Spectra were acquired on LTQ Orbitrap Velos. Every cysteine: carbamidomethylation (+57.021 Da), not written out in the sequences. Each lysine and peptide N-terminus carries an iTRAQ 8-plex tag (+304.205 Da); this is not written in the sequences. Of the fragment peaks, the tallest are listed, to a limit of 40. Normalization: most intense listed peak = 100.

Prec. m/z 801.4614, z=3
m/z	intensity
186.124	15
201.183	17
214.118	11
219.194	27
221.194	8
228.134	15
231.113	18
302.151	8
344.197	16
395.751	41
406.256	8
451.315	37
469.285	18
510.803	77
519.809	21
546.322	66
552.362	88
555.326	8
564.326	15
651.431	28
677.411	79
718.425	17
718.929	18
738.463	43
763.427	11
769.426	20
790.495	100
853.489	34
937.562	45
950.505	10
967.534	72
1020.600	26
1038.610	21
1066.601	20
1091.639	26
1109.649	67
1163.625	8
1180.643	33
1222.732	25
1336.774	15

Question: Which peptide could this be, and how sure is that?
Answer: {"TGTLLFTAINVNDSVTK": "99%"}

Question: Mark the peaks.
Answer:
mz,ion
790.495,b5
552.362,y2
677.411,b4
967.534,y6
1109.649,b8
546.322,b3-H2O
937.562,b6
738.463,y4
451.315,y1
853.489,y5
1180.643,y8
651.431,y3
1020.600,b7-H2O
1091.639,b8-H2O
1222.732,b9
1038.610,b7
1066.601,y7
564.326,b3
1336.774,b10
228.134,int IN
186.124,int NV-CO
214.118,int NV
950.505,y6-NH3
1163.625,y8-NH3
406.256,b1